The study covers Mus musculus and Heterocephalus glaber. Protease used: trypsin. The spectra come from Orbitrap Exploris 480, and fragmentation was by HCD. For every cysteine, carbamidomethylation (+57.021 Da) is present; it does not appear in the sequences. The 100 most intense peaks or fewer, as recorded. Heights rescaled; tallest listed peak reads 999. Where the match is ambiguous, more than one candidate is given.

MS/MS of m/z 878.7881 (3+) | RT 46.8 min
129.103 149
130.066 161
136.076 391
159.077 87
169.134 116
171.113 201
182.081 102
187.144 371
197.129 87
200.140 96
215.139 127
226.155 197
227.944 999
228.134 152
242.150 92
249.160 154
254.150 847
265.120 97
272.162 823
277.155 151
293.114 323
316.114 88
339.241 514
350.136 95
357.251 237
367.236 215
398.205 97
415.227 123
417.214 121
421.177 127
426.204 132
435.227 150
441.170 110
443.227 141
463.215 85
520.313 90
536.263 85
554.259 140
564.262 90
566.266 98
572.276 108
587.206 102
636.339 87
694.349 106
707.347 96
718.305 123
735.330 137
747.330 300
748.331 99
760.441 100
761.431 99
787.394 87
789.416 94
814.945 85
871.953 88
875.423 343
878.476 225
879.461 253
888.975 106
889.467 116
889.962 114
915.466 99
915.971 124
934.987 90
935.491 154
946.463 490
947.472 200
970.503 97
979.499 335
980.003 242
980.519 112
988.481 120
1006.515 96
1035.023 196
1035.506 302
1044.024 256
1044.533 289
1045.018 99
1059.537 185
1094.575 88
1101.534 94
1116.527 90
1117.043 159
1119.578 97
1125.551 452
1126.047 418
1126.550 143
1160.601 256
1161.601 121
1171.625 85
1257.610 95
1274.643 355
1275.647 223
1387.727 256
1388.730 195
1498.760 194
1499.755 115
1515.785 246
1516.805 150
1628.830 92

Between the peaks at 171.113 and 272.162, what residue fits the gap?
The distance between the peaks is 101.049, which fits the residue mass of threonine (T), 101.048.

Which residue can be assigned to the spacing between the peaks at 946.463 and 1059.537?
The residue mass of leucine or isoleucine (L/I) is 113.084, which matches the gap of 113.074.

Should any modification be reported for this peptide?
No, none.

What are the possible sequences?
IGTIYEGASNIQLNTIAKHIDAEY (confident, 99%)

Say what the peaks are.
254.150 (b3-H2O) | 272.162 (b3) | 946.463 (y8) | 1125.551 (y20++) | 1126.047 (y20++ M+1) | 136.076 (imm Y) | 187.144 (TI-CO internal) | 1274.643 (y11) | 875.423 (y7) | 979.499 (y18++) | 293.114 (y2-H2O) | 1035.506 (y19-NH3++) | 747.330 (y6) | 1044.533 (y19++ M+1) | 1160.601 (y10) | 1387.727 (y12) | 1044.024 (y19++) | 1515.785 (y13) | 980.003 (y18++ M+1) | 1275.647 (y11 M+1) | 367.236 (b4-H2O) | 171.113 (b2) | 947.472 (y8 M+1) | 1035.023 (y19-H2O++) | 1388.730 (y12 M+1) | 1498.760 (y13-NH3) | 1059.537 (y9) | 1117.043 (y20-NH3++) | 249.160 (IY-CO internal) | 935.491 (b18-H2O++) | 228.134 (NI internal) | 277.155 (IY internal) | 435.227 (GTIY internal) | 1126.550 (y20++ M+2) | 443.227 (SNIQ internal) | 215.139 (TI internal) | 915.971 (y16++ M+1) | 1161.601 (y10 M+1) | 988.481 (b10-H2O) | 1499.755 (y13-NH3 M+1) | 572.276 (y10-NH3++) | 182.081 (y1) | 748.331 (y6 M+1) | 915.466 (y16++) | 970.503 (y18-H2O++) | 1119.578 (b11) | 200.140 (AK internal) | 350.136 (YEG internal) | 1257.610 (y11-NH3) | 242.150 (IQ internal) | 871.953 (y15++) | 316.114 (DAE internal) | 197.129 (TI-H2O internal) | 787.394 (b8-H2O) | 159.077 (GT internal) | 463.215 (IYEG internal) | 814.945 (y14++)